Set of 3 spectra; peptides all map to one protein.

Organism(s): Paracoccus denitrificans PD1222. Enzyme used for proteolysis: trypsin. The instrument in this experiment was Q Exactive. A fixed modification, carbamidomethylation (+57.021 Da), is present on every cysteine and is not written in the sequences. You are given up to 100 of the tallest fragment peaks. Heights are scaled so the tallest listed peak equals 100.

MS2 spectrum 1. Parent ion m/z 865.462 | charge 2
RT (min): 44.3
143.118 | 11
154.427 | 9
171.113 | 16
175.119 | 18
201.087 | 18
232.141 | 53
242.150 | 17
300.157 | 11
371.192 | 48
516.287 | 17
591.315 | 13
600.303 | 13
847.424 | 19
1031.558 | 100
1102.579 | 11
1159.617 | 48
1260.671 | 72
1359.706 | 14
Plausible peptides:
1. AVAEVTGAPLMVHAAHR [99%]
Explained peaks: a2 143.118, b2 171.113, y1 175.119, AE internal 201.087, b3 242.150, VAE internal 300.157, b4 371.192, y9++ 516.287, y5 591.315, y9 1031.558, y10 1102.579, y11 1159.617, y12 1260.671

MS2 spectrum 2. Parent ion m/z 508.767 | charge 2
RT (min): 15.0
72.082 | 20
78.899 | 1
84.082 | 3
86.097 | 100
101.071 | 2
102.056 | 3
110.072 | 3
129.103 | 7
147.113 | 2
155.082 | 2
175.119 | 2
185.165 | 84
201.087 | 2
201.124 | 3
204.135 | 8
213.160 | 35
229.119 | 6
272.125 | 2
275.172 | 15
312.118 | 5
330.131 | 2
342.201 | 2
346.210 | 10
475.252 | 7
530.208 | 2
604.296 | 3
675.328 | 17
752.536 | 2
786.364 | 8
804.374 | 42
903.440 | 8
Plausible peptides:
1. IVEAEEAAGK [99%]
Explained peaks: imm V 72.082, imm K-NH3 84.082, imm L/I 86.097, imm E 102.056, y1-H2O 129.103, y1 147.113, a2 185.165, EA internal 201.087, VE-CO internal 201.124, y2 204.135, b2 213.160, VE internal 229.119, EAA internal 272.125, y3 275.172, EAE-H2O internal 312.118, EAE internal 330.131, b3 342.201, y4 346.210, y5 475.252, y6 604.296, y7 675.328, y8-H2O 786.364, y8 804.374, y9 903.440

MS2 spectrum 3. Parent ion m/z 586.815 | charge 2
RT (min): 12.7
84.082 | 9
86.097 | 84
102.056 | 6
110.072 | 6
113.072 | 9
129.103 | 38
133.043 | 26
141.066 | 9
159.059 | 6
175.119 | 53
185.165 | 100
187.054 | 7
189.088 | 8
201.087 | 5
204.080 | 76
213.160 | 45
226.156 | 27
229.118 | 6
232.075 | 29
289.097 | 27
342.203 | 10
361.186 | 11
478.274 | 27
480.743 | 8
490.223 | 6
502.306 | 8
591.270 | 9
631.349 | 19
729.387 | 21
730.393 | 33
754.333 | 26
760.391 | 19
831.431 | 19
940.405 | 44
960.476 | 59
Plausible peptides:
1. IVEAEEAAGKR [99%]
Explained peaks: imm K-NH3 84.082, imm L/I 86.097, imm E 102.056, y1 175.119, a2 185.165, EA internal 201.087, b2 213.160, VE internal 229.118, b3 342.203, y9++ 480.743, y5 502.306, y6 631.349, y7 760.391, y8 831.431, y9 960.476
Probably co-isolated: CAGEYTEADR (2+), giving b2 232.075, b3 289.097, y3 361.186, y4 490.223, y5 591.270, y6 754.333, y8 940.405

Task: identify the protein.
Inositol 2-dehydrogenase (iolG, A1B2N1).

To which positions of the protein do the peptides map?
IVEAEEAAGK (109-118), IVEAEEAAGKR (109-119), AVAEVTGAPLMVHAAHR (139-155).

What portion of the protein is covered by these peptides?
Sequence coverage: 28/336 residues, 8%.